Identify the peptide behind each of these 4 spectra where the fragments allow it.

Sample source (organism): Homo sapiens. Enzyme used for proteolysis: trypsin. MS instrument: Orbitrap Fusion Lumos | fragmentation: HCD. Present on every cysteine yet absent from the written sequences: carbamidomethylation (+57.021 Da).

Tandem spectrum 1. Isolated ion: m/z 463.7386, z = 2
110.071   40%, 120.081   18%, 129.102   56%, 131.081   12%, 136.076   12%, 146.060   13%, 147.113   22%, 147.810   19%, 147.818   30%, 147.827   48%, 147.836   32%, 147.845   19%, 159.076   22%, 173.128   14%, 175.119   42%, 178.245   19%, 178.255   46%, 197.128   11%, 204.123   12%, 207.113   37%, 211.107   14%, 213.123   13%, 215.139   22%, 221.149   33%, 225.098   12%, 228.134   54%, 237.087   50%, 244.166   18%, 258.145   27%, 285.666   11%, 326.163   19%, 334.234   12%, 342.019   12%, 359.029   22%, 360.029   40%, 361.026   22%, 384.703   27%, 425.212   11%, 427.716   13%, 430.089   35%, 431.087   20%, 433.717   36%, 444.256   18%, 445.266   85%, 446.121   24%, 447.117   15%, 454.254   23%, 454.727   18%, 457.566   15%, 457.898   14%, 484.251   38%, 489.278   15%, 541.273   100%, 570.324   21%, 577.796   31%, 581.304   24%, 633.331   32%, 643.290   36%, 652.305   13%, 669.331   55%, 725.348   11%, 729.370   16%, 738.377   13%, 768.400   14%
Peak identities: 175.119 [y1 +R], 425.212 [y3 +SY], 581.304 [y5 +VG], 258.145 [b3 +SGI], 326.163 [y6-17(2+)], 454.727 [prec-17(2+)], 136.076 [immonium Y]
Rank 1: SGISVGSYR isolated at M+1
Confidence: outside chance, 30%
Not ruled out: nothing close

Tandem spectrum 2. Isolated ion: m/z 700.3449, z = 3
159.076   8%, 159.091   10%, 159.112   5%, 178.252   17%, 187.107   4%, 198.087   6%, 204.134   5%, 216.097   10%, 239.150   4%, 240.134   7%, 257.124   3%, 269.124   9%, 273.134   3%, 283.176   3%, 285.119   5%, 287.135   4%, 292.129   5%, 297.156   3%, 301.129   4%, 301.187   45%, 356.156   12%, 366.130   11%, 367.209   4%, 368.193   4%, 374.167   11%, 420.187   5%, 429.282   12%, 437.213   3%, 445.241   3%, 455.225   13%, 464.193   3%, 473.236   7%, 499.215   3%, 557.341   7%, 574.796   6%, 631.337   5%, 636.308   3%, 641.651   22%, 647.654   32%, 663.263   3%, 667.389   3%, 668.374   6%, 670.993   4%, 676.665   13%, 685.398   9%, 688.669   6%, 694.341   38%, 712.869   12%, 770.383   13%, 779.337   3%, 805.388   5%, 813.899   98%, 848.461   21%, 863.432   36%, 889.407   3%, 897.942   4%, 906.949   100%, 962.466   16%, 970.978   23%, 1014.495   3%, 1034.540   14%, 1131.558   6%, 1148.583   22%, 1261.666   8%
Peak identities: 770.383 [y13(2+)], 813.899 [y14(2+) +S], 863.432 [y15(2+) +V], 906.949 [y16(2+) +S], 970.978 [y17(2+) +Q], 647.654 [y17(3+)], 1014.495 [y18(2+) +S], 676.665 [y18(3+)], 159.076 [b2 +AS], 287.135 [b3 +Q], 374.167 [b4 +S], 473.236 [b5 +V], 257.124 [y3-18], 805.388 [y14-17(2+)], 897.942 [y16-18(2+)], 962.466 [y17-17(2+)], 269.124 [b3-18], 356.156 [b4-18], 455.225 [b5-18], 445.241 [a5], 694.341 [prec-18(3+)], 159.112 [int SV-28], 187.107 [int SV], 198.087 [int SQ-18], 216.097 [int SQ], 283.176 [int KPG], 292.129 [int YQ], 420.187 [int YQQ], 159.091 [immonium W]
Rank 1: ASQSVSSYLAWYQQKPGQA
Confidence: favoured, 80%
Not ruled out: nothing close

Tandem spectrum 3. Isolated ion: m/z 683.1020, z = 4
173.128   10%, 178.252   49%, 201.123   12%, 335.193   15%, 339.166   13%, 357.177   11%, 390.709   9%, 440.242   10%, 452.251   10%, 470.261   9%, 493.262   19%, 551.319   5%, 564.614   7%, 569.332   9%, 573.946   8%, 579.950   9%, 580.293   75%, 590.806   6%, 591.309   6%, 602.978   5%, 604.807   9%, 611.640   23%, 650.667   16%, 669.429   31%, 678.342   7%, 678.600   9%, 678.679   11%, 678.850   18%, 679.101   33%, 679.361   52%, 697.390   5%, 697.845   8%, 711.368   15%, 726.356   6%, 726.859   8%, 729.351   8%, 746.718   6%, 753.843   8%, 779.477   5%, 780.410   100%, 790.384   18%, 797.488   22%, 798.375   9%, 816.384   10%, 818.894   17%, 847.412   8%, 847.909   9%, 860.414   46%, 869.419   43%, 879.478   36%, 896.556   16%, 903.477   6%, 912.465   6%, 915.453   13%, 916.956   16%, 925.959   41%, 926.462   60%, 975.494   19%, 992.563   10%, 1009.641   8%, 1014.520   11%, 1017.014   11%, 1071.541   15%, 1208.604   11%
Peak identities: 335.193 [y3 +STK], 493.262 [y5 +SA], 580.293 [y6 +S], 679.361 [y7 +V], 780.410 [y8 +T], 390.709 [y8(2+)], 879.478 [y9 +V], 440.242 [y9(2+)], 992.563 [y10 +L], 678.342 [prec-17(4+)]
Rank 1: IRDTAM[+15.9949]FFAHWGQGTLVTVSSASTK isolated at M+2
Confidence: favoured, 80%
Not ruled out: IRDTAMFFAHW[+15.9949]GQGTLVTVSSASTK isolated at M+2 (outside chance, 5%)

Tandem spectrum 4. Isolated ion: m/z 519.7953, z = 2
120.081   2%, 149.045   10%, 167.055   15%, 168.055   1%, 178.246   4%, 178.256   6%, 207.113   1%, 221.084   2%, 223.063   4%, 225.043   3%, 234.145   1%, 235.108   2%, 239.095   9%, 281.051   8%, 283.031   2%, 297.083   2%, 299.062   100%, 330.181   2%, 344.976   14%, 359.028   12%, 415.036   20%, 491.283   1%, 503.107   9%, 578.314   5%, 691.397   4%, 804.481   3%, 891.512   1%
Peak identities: 691.397 [y6], 804.481 [y7 +L], 891.512 [y8 +S], 235.108 [b2 +FS], 330.181 [b3-18], 207.113 [a2], 120.081 [immonium F]
Rank 1: FSLDLSKTK
Confidence: favoured, 80%
Not ruled out: nothing close